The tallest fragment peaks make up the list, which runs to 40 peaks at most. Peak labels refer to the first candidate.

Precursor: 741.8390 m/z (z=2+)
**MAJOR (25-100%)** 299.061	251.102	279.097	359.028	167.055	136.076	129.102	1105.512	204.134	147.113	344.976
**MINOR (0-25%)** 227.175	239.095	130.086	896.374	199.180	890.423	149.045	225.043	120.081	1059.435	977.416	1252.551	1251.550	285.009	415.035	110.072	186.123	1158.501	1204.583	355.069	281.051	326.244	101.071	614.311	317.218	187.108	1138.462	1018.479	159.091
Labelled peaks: 101.071 is Q immonium, 120.081 is F immonium, 129.102 is y1-H2O, 130.086 is y1-NH3, 136.076 is Y immonium, 147.113 is y1, 186.123 is y2-H2O, 187.108 is y2-NH3, 204.134 is y2, 251.102 is a2, 279.097 is b2, 317.218 is y3, 890.423 is y8, 1018.479 is y9, 1105.512 is y10, 1204.583 is y11
Peptide: DYVSQFESSTLGK with a sodium ion in place of a proton (+21.982 Da); the site is not settled
Chance of being right: 90%
Species: Rattus norvegicus
Neutral mass: 1481.663 Da

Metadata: The sample under study is from Rattus norvegicus. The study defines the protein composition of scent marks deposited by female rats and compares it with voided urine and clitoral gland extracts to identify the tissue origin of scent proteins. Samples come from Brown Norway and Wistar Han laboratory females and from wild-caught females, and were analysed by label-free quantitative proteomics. Conditions of this sample: method: nanoLC-MS/MS, data-dependent acquisition, label-free. Digestion was done with trypsin.